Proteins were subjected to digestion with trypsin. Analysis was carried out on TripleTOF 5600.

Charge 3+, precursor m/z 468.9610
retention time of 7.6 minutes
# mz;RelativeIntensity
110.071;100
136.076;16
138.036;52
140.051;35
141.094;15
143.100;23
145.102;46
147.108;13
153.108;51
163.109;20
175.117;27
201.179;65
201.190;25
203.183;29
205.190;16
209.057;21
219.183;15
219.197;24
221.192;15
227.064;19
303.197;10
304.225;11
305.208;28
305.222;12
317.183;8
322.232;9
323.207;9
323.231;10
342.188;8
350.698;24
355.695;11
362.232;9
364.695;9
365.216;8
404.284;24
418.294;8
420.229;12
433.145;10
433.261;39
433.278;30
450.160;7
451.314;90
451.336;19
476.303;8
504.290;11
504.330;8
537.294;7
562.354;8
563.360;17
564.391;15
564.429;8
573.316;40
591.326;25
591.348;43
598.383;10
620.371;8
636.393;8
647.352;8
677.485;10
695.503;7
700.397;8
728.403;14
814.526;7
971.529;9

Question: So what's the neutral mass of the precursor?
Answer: The m/z less the proton mass (1.00728), all multiplied by 3, is 1403.861 Da.

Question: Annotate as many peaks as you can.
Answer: 110.07 is imm(H) | 451.31 is y1 | 591.35 is b3 | 433.28 is b1 | 564.39 is y2 | 728.40 is b4 | 355.70 is b4-18(2+) | 677.49 is y3

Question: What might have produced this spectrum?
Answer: [+304.2054]-QASHLLK[+304.2054]
Confidence: fairly confident, 95%

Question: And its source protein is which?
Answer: Glyceraldehyde-3-phosphate dehydrogenase (F8UX79), residues 110 to 116; the same sequence is also encoded elsewhere (other genes: 1).

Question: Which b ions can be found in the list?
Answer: b1, b3 and b4.

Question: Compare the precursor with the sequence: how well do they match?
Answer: With a calculated m/z of 468.9643, the error comes to -7.0 ppm.